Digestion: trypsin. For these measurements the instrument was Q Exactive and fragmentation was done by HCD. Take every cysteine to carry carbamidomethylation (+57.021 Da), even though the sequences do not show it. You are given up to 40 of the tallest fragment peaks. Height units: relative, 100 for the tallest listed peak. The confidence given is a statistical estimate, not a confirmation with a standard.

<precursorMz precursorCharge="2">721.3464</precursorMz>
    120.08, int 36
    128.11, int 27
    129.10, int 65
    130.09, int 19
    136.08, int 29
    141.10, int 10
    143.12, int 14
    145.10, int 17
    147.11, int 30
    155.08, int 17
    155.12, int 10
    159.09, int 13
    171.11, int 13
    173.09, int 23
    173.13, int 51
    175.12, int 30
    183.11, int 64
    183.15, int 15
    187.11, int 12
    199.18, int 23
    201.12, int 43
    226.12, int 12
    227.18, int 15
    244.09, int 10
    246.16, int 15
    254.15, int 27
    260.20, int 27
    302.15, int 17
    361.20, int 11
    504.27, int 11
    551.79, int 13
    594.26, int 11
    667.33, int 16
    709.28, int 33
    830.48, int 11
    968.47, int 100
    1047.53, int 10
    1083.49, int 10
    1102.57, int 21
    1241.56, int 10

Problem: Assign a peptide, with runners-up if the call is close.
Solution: VTASDPGFYEDIK
Conf.: high, 99%

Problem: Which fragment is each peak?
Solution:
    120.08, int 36 immonium F
    128.11, int 27 ?
    129.10, int 65 y1-H2O
    130.09, int 19 y1-NH3
    136.08, int 29 immonium Y
    141.10, int 10 ?
    143.12, int 14 ?
    145.10, int 17 internal-TA-CO
    147.11, int 30 y1
    155.08, int 17 internal-PG
    155.12, int 10 ?
    159.09, int 13 ?
    171.11, int 13 ?
    173.09, int 23 internal-TA
    173.13, int 51 a2
    175.12, int 30 ?
    183.11, int 64 b2-H2O
    183.15, int 15 ?
    187.11, int 12 ?
    199.18, int 23 ?
    201.12, int 43 b2
    226.12, int 12 ?
    227.18, int 15 ?
    244.09, int 10 ?
    246.16, int 15 ?
    254.15, int 27 b3-H2O
    260.20, int 27 y2
    302.15, int 17 internal-PGF
    361.20, int 11 ?
    504.27, int 11 y4
    551.79, int 13 ?
    594.26, int 11 internal-PGFYE
    667.33, int 16 y5
    709.28, int 33 internal-PGFYED
    830.48, int 11 ?
    968.47, int 100 y8
    1047.53, int 10 ?
    1083.49, int 10 y9
    1102.57, int 21 ?
    1241.56, int 10 y11

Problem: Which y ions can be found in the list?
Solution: y1, y2, y4, y5, y8, y9 and y11.

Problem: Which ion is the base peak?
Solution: m/z 968.47 is due to y8, that is, the last 8 residues (PGFYEDIK), charge 1+.

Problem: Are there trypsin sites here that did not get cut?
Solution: It has none.